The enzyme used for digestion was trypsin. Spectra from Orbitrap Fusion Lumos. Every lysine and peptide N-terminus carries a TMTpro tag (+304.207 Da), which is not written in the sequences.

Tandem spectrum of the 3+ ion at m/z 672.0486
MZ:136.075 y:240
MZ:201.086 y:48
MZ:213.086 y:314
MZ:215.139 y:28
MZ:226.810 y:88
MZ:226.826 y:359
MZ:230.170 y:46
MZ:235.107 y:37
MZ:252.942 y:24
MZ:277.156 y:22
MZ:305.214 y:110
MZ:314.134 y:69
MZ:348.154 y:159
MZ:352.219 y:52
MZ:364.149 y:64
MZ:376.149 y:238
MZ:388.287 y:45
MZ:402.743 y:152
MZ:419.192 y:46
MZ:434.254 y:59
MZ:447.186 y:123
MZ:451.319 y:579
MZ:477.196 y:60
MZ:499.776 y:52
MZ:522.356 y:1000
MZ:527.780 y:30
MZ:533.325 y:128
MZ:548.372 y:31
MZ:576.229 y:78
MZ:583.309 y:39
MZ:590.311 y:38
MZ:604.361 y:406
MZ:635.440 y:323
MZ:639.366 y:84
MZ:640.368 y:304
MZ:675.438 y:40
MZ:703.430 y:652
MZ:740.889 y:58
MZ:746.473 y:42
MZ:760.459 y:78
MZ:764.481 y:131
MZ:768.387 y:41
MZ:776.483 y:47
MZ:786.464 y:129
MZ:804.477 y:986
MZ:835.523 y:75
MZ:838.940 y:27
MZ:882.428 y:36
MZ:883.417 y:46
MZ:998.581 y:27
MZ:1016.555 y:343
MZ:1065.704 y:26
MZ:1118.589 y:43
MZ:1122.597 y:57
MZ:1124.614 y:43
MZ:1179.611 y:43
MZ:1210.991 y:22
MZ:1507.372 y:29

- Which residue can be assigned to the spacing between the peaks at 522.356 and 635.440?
  Subtraction gives 113.084, which matches the residue mass of leucine or isoleucine (L/I) (113.084).

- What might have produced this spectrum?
  1. T[Formyl]VAVTPDYAEIAK 90%

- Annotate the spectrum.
  - 136.075: immonium Y
- 201.086: internal AE
- 213.086: internal PD
- 235.107: internal YA
- 305.214: intact tag
- 314.134: internal TPD
- 364.149: internal YAE
- 376.149: internal PDY
- 434.254: b1
- 447.186: internal PDYA
- 451.319: y1
- 477.196: internal TPDY
- 522.356: y2
- 533.325: b2
- 576.229: internal PDYAE
- 604.361: b3
- 635.440: y3
- 675.438: a4
- 703.430: b4
- 746.473: y4-18
- 764.481: y4
- 776.483: a5
- 786.464: b5-18
- 804.477: b5
- 835.523: y5
- 998.581: y6
- 1016.555: b7
- 1179.611: b8

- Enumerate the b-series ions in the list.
  b1, b2, b3, b4, b5, b7 and b8.

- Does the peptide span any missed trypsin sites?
  There are none.

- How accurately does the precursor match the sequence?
  Against the calculated m/z of 672.0499, the error is -2.0 ppm.